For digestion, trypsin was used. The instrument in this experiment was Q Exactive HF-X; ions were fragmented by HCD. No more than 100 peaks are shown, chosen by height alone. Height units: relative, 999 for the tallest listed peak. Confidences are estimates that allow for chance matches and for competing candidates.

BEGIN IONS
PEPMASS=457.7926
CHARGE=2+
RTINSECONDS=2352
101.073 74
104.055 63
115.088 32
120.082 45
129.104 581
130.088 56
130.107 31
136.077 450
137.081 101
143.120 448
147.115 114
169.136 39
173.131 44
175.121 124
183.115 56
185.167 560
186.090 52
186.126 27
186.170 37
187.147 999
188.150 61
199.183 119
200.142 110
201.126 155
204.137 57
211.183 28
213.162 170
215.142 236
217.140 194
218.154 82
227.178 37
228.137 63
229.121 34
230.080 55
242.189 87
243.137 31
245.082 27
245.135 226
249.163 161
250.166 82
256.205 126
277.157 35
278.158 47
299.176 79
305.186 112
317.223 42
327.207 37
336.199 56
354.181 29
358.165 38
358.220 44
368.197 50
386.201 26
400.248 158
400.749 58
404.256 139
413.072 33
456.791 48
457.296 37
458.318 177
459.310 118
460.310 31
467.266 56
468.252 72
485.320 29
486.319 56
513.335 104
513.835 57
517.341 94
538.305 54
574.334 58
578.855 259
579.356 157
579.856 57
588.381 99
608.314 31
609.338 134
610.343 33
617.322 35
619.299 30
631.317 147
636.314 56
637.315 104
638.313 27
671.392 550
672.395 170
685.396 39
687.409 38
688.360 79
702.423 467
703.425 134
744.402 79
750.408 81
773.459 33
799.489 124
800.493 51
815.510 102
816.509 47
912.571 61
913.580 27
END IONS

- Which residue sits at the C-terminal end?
  The residue is lysine (K).

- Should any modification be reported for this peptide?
  No modification to report.

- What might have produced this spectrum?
  VLNAISVAK
Match confidence: secure, 99%

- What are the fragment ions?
  * 129.104 = y1-H2O
* 130.088 = y1-NH3
* 130.107 = y1-H2O isotope
* 147.115 = y1
* 185.167 = a2
* 186.170 = a2 isotope
* 200.142 = y2-H2O
* 201.126 = y2-NH3
* 213.162 = b2
* 218.154 = y2
* 299.176 = LNA internal
* 317.223 = y3
* 327.207 = b3
* 404.256 = y4
* 517.341 = y5
* 588.381 = y6
* 685.396 = y7-NH3
* 702.423 = y7
* 703.425 = y7 isotope
* 815.510 = y8
* 816.509 = y8 isotope
Further peaks fit a co-eluting peptide: TLMLIKPDGVKR, 3+, precursor 457.62. Ions: y1 175.121, b2 215.142, y4 459.310, y6 671.392, y7 799.489, y8 912.571